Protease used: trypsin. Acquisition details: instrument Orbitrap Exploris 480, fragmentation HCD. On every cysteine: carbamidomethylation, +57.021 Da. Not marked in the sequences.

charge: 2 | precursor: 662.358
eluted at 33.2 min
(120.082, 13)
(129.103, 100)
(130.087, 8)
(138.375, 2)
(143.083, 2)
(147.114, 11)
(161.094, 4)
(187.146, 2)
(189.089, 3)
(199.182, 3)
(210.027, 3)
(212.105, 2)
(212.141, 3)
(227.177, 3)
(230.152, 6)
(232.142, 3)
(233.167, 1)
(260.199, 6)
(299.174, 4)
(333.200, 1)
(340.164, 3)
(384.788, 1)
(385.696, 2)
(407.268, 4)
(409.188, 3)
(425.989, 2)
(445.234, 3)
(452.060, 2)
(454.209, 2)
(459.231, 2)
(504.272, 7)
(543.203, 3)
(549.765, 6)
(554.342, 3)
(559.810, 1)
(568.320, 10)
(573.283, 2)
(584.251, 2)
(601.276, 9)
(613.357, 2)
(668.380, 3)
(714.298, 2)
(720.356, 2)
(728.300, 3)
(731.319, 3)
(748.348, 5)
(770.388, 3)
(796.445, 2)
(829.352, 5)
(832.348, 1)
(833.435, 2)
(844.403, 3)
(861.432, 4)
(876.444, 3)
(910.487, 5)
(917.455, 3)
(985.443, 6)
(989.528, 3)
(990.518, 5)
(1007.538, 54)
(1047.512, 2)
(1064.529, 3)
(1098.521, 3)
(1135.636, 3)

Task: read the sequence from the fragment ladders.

The precursor's neutral mass is 1322.701 Da, given m/z 662.358 and charge 2+.

y series, read from the C-terminus, beginning at water plus a proton (19.018):
y1 147.114: +128.096 = K
y2 260.199: +113.085 = L/I
y3 407.268: +147.069 = F
y4 554.342: +147.074 = F
y5 668.380: +114.038 = N
y6 796.445: +128.065 = Q
y7 910.487: +114.042 = N
y8 1007.538: +97.051 = P
y9 1135.636: +128.098 = K
Going from the last y ion to the whole peptide (MH+): 188.07 = perhaps G + M, or S + T (order unknown)

Start at 1.007 (a proton) and follow the b series from the N-terminus:
b2 189.089: +188.082 = perhaps G + M, or S + T (order unknown)
b? 770.388: +581.299 = an open gap
b? 917.455: +147.067 = F
b? 1064.529: +147.074 = F
Taking water and the last b ion from MH+ leaves 241.17 = perhaps K + L/I (order unknown)

The steps fix <188.082>KPNQNFFLK, where a mass stands for residues that they leave open. Any L could be I.

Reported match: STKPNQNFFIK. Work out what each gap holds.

188.082 = ST (calculated 188.080)
Its calculated mass is 1322.698 Da, and the precursor gives 1322.701.

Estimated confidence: very strong
Marked peaks: 129.103 -> y1-H2O; 1007.538 -> y8; 120.082 -> F immonium; 147.114 -> y1; 568.320 -> y9++; 601.276 -> internal PNQNF; 130.087 -> y1-NH3; 504.272 -> y8++; 230.152 -> internal TK; 260.199 -> y2; 748.348 -> internal PNQNFF; 910.487 -> y7; 990.518 -> y8-NH3; 299.174 -> b3-H2O; 161.094 -> a2; 407.268 -> y3; 189.089 -> b2; 917.455 -> b8; 340.164 -> internal PNQ; 1064.529 -> b9; 668.380 -> y5; 770.388 -> b7; 212.141 -> internal TK-H2O; 409.188 -> internal NFF; 554.342 -> y4; 1135.636 -> y9; 796.445 -> y6; 212.105 -> internal PN; 454.209 -> internal PNQN; 459.231 -> b8++; 385.696 -> b7++; 559.810 -> y9-NH3++